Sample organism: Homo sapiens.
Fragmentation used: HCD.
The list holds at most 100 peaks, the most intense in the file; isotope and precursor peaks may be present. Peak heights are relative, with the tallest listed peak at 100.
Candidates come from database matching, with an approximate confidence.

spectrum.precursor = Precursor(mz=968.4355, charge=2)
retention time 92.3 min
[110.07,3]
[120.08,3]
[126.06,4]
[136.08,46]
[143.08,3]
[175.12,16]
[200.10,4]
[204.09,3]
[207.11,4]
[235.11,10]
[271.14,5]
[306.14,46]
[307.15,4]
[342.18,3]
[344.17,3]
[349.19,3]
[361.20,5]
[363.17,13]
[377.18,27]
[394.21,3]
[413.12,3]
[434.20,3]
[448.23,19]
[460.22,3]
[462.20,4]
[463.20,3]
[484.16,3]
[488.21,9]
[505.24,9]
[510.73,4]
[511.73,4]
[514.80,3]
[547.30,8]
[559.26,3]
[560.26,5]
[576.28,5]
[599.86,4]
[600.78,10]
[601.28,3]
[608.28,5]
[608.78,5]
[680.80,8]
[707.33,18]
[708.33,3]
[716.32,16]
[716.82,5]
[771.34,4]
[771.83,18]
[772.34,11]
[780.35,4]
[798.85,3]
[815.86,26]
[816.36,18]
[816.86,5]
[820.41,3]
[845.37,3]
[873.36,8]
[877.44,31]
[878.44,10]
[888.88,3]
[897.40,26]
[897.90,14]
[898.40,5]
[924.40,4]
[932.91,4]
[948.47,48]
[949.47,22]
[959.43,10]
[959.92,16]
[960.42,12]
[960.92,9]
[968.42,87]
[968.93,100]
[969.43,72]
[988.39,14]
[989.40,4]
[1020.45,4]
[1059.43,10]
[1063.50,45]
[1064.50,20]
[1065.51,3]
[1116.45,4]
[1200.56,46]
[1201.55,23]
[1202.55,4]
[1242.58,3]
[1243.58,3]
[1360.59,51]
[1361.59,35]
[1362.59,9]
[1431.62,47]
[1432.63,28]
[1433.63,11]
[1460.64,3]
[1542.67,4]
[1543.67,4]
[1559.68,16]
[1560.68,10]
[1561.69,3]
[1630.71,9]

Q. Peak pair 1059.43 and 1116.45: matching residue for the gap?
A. The gap comes to 57.02. The residue that fits is glycine (G), residue mass 57.02.

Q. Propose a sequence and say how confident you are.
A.
1) AAYAQAC(+57.02)HDAGLC(+57.02)VSWR (99%)

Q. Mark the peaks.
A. 175.12 y1, 361.20 y2, 448.23 y3, 547.30 y4, 707.33 y5, 820.41 y6, 877.44 y7, 948.47 y8, 1063.50 y9, 1200.56 y10, 600.78 y10(2+), 1360.59 y11, 680.80 y11(2+), 1431.62 y12, 716.32 y12(2+), 1559.68 y13, 780.35 y13(2+), 1630.71 y14, 815.86 y14(2+), 897.40 y15(2+), 932.91 y16(2+), 143.08 b2, 306.14 b3, 377.18 b4, 505.24 b5, 576.28 b6, 873.36 b8, 988.39 b9, 1059.43 b10, 1116.45 b11, 344.17 y2-NH3, 1542.67 y13-NH3, 771.34 y13-H2O(2+), 771.83 y13-NH3(2+), 888.88 y15-NH3(2+), 924.40 y16-NH3(2+), 488.21 b5-NH3, 559.26 b6-NH3, 349.19 a4, 845.37 a8, 959.43 precursor-H2O(2+), 959.92 precursor-NH3(2+), 200.10 internal AQ, 207.11 internal AY-CO, 235.11 internal AY, 271.14 internal AQA, 363.17 internal YAQ, 413.12 internal C(+57.02)HD, 434.20 internal AYAQ, 460.22 internal LC(+57.02)VS, 484.16 internal AC(+57.02)HD, 110.07 H immonium, 136.08 Y immonium, 307.15 b3+i, 601.28 y10(2+)+i, 708.33 y5+i, 716.82 y12(2+)+i, 772.34 y13-NH3(2+)+i, 816.36 y14(2+)+i, 816.86 y14(2+)+2i, 878.44 y7+i, 897.90 y15(2+)+i, 898.40 y15(2+)+2i, 949.47 y8+i, 960.42 precursor-NH3(2+)+i, 960.92 precursor-NH3(2+)+2i, 989.40 b9+i, 1064.50 y9+i, 1065.51 y9+2i, 1201.55 y10+i, 1202.55 y10+2i, 1361.59 y11+i, 1362.59 y11+2i, 1432.63 y12+i, 1433.63 y12+2i, 1543.67 y13-NH3+i, 1560.68 y13+i, 1561.69 y13+2i

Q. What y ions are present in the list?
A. y1, y2, y3, y4, y5, y6, y7, y8, y9, y10, y11, y12, y13, y14, y15 and y16.